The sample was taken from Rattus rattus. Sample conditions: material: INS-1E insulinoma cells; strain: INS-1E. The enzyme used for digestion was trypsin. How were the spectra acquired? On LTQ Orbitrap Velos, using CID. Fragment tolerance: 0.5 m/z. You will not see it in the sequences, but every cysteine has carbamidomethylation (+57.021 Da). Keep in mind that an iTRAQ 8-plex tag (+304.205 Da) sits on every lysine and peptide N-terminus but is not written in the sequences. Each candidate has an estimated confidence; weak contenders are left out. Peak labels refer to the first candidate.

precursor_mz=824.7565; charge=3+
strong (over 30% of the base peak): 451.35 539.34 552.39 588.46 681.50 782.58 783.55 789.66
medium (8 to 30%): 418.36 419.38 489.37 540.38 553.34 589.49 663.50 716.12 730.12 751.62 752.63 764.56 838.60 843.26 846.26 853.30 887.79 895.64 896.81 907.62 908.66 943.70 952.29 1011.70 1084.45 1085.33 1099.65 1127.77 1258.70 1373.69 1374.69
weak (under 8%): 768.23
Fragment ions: y1 451.35, y2 552.39, y3 681.50, y4 782.58, y5 895.64, y7 1099.65, b1 418.36, b2 489.37, b3 588.46, b4 751.62, b5 838.60, b8 1258.70, b9 1373.69, b10^2 716.12, b11^2 789.66, b12^2 846.26, b13^2 896.81, b15^2 1011.70, y3-18 663.50, y4-18 764.56, b13-18^2 887.79, b14-18^2 952.29, b1 M+1 419.38, y2 M+1 553.34, b3 M+1 589.49, b4 M+1 752.63, y4 M+1 783.55, b9 M+1 1374.69
Peptide matches:
- IAVYSCP[Oxidation]FDGM[Oxidation]ITETK (prob. 70%)
Neutral mass: 2471.248 Da